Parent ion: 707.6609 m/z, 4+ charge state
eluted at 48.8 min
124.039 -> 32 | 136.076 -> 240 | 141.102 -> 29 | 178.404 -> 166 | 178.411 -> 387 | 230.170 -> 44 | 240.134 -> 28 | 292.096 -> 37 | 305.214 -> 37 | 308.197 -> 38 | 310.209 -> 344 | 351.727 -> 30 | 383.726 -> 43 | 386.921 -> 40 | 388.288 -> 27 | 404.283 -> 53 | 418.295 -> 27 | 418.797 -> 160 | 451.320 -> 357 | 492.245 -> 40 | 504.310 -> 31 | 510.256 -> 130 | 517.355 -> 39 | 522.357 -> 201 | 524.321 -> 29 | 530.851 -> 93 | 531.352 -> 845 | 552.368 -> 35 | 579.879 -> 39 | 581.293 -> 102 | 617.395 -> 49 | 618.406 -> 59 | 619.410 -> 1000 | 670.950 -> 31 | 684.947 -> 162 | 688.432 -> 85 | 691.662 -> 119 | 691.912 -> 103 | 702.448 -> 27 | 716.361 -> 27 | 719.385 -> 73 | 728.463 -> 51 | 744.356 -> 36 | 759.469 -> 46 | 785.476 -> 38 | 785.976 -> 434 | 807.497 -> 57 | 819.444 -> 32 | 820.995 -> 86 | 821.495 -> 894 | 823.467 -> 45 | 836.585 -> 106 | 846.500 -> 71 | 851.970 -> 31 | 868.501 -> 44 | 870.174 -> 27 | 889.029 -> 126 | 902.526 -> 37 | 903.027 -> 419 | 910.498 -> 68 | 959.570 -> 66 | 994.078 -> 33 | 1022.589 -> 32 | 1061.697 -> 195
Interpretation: (+304.21)-VK(+304.21)PQPPLSDAYLSGM(+15.99)PAK(+304.21) - very high
Intensity explained: 78%
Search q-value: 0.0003
Source protein: Large proline-rich protein BAG6 (BAG6, P46379)
Observed mass: 2826.614 Da
Fragment matches: y3 (619.410) | b10^2 (821.495) | b4^2 (531.352) | b9^2 (785.976) | b11^2 (903.027) | y1 (451.320) | y3^2 (310.209) | immonium Y (136.076) | y2 (522.357) | b4 (1061.697) | b7^2 (684.947) | b2^2 (418.797) | int. PPLSD (510.256) | parent-64^4 (691.662) | b2 (836.585) | parent-64^4+i (691.912) | int. PPLSDA (581.293) | y6-64 (846.500) | y6 (910.498) | b12^2 (959.570) | b1 (404.283) | b8^2 (728.463) | y5-64 (759.469) | y5 (823.467) | y4^2 (383.726) | b5^2 (579.879) | int. PPL (308.197) | tag ion (305.214) | int. SGM(+15.99) (292.096) | b13-18^2 (994.078) | b14-18^2 (1022.589) | y4-64^2 (351.727) | y4-64 (702.448)

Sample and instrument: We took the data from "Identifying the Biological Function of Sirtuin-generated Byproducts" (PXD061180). The sample originates from Homo sapiens. Recorded for this sample: strain: HCT116; material: cell lysate; extract: soluble fraction after 48-58 °C heat gradient; multiplexed treatments: water control, O-acetyl-ADP-ribose, ADP-ribose, nicotinamide, NAD, AMP (1 mM each). enzyme=trypsin. Instrument: Orbitrap Fusion Lumos; fragmentation: HCD.